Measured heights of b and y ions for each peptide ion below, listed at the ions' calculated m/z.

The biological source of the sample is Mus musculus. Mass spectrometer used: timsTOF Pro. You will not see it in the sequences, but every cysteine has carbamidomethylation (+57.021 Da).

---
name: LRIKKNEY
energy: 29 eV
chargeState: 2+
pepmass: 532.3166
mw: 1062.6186
productMz: [882.552, 794.441, 753.509, 681.357, 639.466, 553.262, 511.371, 425.167, 383.277]
rel: [14, 53, 61, 31, 54, 51, 100, 34, 7]
ann: ["b7", "y6", "b6", "y5", "b5", "y4", "b4", "y3", "b3"]

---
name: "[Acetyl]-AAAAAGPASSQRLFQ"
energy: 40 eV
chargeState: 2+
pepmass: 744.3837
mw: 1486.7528
productMz: [1090.564, 1081.538, 1033.542, 936.490, 865.453, 778.421, 691.389, 563.330, 455.225, 398.203, 327.166]
rel: [100, 33, 35, 17, 36, 69, 61, 36, 93, 52, 44]
ann: ["y10", "b12", "y9", "y8", "y7", "y6", "y5", "y4", "b6", "b5", "b4"]

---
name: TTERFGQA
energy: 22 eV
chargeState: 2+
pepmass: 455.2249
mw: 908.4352
productMz: [820.395, 808.395, 707.347, 692.336, 635.315, 578.305, 488.246, 422.203]
rel: [10, 83, 100, 55, 56, 52, 74, 73]
ann: ["b7", "y7", "y6", "b6", "b5", "y5", "b4", "y4"]

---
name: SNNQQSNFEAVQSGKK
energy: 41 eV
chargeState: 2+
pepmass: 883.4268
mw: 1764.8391
productMz: [1049.428, 993.536, 920.386, 846.468, 773.317, 717.425, 646.388, 572.242, 547.320, 444.184, 419.261]
rel: [32, 13, 84, 61, 89, 100, 42, 45, 52, 76, 49]
ann: ["b9", "y9", "b8", "y8", "b7", "y7", "y6", "b5", "y5", "b4", "y4"]

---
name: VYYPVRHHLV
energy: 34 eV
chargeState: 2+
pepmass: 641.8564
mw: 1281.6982
productMz: [1020.574, 915.484, 857.510, 778.425, 661.389, 505.288, 426.202]
rel: [87, 57, 77, 55, 39, 100, 23]
ann: ["y8", "b7", "y7", "b6", "y5", "y4", "b3"]

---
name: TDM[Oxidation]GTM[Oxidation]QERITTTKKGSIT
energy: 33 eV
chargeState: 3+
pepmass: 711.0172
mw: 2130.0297
productMz: [1049.620, 1006.493, 957.985, 926.323, 884.467, 855.956, 835.488, 797.280, 505.298]
rel: [40, 65, 72, 65, 100, 77, 17, 52, 66]
ann: ["y10", "b18²⁺", "y17²⁺", "b8", "y16²⁺", "y15²⁺", "y8", "b7", "y5"]

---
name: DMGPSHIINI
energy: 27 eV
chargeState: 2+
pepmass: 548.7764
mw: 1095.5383
productMz: [965.451, 851.408, 850.478, 793.457, 738.324, 625.240, 609.372, 488.181, 472.313, 304.096]
rel: [48, 82, 100, 33, 47, 40, 38, 39, 27, 33]
ann: ["b9", "b8", "y8", "y7", "b7", "b6", "y5", "b5", "y4", "b3"]

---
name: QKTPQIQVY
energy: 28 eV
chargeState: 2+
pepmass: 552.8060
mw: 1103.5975
productMz: [976.546, 923.531, 848.451, 824.462, 747.404, 696.404, 650.351, 583.320, 522.292, 455.261, 409.208, 358.208]
rel: [31, 46, 42, 76, 39, 36, 20, 27, 19, 26, 49, 100]
ann: ["y8", "b8", "y7", "b7", "y6", "b6", "y5", "b5", "y4", "b4", "y3", "b3"]

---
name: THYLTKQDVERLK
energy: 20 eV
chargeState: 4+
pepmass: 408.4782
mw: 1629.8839
productMz: [1015.589, 887.495, 872.462, 759.436, 744.404, 696.896, 644.409, 616.309, 615.364, 608.304, 558.822, 545.341, 515.261, 508.298, 494.248, 444.251, 436.735, 416.298, 402.177, 380.222, 372.706, 322.708]
rel: [14, 24, 12, 30, 30, 30, 30, 56, 20, 18, 76, 31, 41, 49, 29, 48, 28, 100, 59, 41, 26, 56]
ann: ["y8", "y7", "b7", "y6", "b6", "y11²⁺", "y5", "b5", "y10²⁺", "b10²⁺", "y9²⁺", "y4", "b4", "y8²⁺", "b8²⁺", "y7²⁺", "b7²⁺", "y3", "b3", "y6²⁺", "b6²⁺", "y5²⁺"]

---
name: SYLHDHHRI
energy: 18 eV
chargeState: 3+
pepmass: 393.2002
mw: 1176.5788
productMz: [814.407, 753.331, 677.348, 616.273, 562.321, 545.781, 523.749, 464.249, 425.262, 407.707, 364.187, 339.178]
rel: [11, 22, 29, 24, 39, 40, 38, 100, 21, 35, 44, 26]
ann: ["y6", "b6", "y5", "b5", "y4", "y8²⁺", "b8²⁺", "y7²⁺", "y3", "y6²⁺", "b3", "y5²⁺"]

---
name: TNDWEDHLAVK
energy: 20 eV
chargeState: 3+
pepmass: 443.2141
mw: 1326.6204
productMz: [1082.454, 997.510, 898.333, 811.431, 682.388, 646.247, 613.794, 591.265, 567.361, 556.772, 517.204, 506.212, 499.259, 449.670, 430.302, 406.219, 341.698, 331.125, 317.218]
rel: [15, 21, 14, 31, 36, 14, 69, 10, 19, 100, 30, 20, 47, 23, 26, 51, 19, 19, 21]
ann: ["b9", "y8", "b7", "y7", "y6", "b5", "y10²⁺", "b10²⁺", "y5", "y9²⁺", "b4", "b8²⁺", "y8²⁺", "b7²⁺", "y4", "y7²⁺", "y6²⁺", "b3", "y3"]

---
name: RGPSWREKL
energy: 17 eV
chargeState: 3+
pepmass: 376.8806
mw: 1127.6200
productMz: [869.438, 818.452, 731.420, 584.294, 545.341, 499.270, 486.767, 435.222, 398.215, 389.239, 370.701, 366.214]
rel: [12, 18, 26, 10, 13, 100, 16, 17, 15, 25, 20, 56]
ann: ["b7", "y6", "y5", "b5", "y4", "b8²⁺", "y8²⁺", "b7²⁺", "b4", "y3", "b6²⁺", "y5²⁺"]

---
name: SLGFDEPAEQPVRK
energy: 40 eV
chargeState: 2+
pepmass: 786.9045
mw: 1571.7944
productMz: [1074.474, 1053.569, 946.415, 924.526, 827.473, 756.436, 746.336, 649.283, 627.394, 520.240, 499.335, 405.213, 402.282, 303.214]
rel: [17, 66, 30, 100, 59, 36, 47, 69, 78, 71, 65, 57, 53, 56]
ann: ["b10", "y9", "b9", "y8", "y7", "y6", "b7", "b6", "y5", "b5", "y4", "b4", "y3", "y2"]